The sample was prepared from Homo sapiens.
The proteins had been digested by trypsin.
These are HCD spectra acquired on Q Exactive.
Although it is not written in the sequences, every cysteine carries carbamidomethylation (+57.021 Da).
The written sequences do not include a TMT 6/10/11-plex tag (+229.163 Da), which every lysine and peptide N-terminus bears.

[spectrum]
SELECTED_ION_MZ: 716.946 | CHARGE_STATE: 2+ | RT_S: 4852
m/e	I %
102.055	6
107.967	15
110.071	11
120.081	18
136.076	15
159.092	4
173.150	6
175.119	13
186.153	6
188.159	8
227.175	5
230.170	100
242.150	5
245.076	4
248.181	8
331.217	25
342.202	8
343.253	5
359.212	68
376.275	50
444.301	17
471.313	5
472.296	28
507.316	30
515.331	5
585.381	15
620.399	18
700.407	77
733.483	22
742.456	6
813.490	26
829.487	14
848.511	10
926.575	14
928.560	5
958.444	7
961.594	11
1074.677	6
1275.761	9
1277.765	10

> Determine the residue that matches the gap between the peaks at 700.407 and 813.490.
The step is 113.083; leucine or isoleucine (L/I) has residue mass 113.084 and matches it.

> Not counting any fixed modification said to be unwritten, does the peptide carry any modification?
No, there is none to report.

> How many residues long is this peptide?
Residues: 8.

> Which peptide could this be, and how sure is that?
EILDIIMK
Conf.: very strong
Other possibilities: n/a

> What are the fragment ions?
whole tag at 230.170; b4 at 700.407; b1 at 359.212; y1 at 376.275; y2 at 507.316; b2 at 472.296; b5 at 813.490; a1 at 331.217; y4 at 733.483; y3 at 620.399; a2 at 444.301; b3 at 585.381; b6 at 926.575; y6 at 961.594; y5 at 848.511; int ILD at 342.202; y7 at 1074.677; E immonium at 102.055; int IL at 227.175

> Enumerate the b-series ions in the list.
b1, b2, b3, b4, b5 and b6.

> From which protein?
Collagen alpha-1(VI) chain (COL6A1, P12109), residues 595 to 602.

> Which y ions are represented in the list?
y1, y2, y3, y4, y5, y6 and y7.

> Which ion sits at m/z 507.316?
Assignment for m/z 507.316: y2, i.e. the last 2 residues (MK), charge 1+.